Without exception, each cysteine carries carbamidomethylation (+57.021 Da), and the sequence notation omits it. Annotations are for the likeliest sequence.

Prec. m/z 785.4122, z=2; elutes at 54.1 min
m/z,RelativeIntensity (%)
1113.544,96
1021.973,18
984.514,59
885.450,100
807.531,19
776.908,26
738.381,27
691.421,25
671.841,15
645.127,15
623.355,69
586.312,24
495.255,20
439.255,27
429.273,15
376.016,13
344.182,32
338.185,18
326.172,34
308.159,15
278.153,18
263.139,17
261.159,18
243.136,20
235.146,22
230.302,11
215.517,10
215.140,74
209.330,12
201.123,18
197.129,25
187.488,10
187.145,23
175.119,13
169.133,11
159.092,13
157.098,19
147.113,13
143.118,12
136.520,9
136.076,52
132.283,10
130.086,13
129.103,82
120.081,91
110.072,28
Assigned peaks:
147.113  y1 +K
261.159  y2 +N
495.255  y4 +FS
623.355  y5 +K
738.381  y6 +D
885.450  y7 +F
984.514  y8 +V
1113.544  y9 +E
243.136  b2 +EI
344.182  b3 +T
586.312  b5 +IE
129.103  y1-H2O
130.086  y1-NH3
326.172  b3-H2O
439.255  b4-H2O
215.140  a2
776.908  precursor-NH3^2
120.081  imm. F
Sequences that fit:
  EITIEVFDKFSNK (confident)
PTMs: none; Molecular formula: C72H112N16O23; Mass error: +0.8 ppm; From protein: Nuclear pore membrane glycoprotein 210 (NUP210, Q8TEM1); Residues: 367-379; Taxon: Homo sapiens; Measured neutral mass: 1568.810 Da; Residues the ladder does not order: E1-I2, F10-S11

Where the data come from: Species of origin: Homo sapiens. Fragmentation by HCD.